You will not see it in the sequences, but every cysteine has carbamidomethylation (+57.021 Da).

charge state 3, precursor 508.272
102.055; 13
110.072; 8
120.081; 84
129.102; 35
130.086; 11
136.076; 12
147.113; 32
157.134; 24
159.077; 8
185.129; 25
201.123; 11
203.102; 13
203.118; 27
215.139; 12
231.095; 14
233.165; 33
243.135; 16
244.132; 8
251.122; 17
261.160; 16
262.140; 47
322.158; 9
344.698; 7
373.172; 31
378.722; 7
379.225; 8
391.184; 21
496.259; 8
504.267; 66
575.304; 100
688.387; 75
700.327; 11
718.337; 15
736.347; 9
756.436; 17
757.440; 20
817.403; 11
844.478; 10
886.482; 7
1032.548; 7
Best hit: LFTESTGVLALEDK (prob. 0.99)
Backbone bonds with an ion: 10 of 13
Precursor neutral mass: 1521.794 Da
Peak assignments: 102.055 E immonium, 120.081 F immonium, 129.102 y1-H2O+, 130.086 y1-NH3+, 147.113 y1+, 157.134 internal LA-CO, 159.077 internal TG, 185.129 internal LA, 215.139 internal LE-CO, 233.165 a2+, 243.135 internal LE, 244.132 y2-H2O+, 261.160 b2+, 262.140 y2+, 344.698 y6++, 373.172 y3-H2O+, 391.184 y3+, 504.267 y4+, 575.304 y5+, 688.387 y6+, 718.337 b7-H2O+, 736.347 b7+, 817.403 b8-H2O+, 844.478 y8+, 1032.548 y10+

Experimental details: organism=Homo sapiens. Sample conditions: material: colorectal tissue, microdissected cells (FFPE); clinical group: adenoma. Cleavage enzyme: trypsin. The fragmentation method was HCD.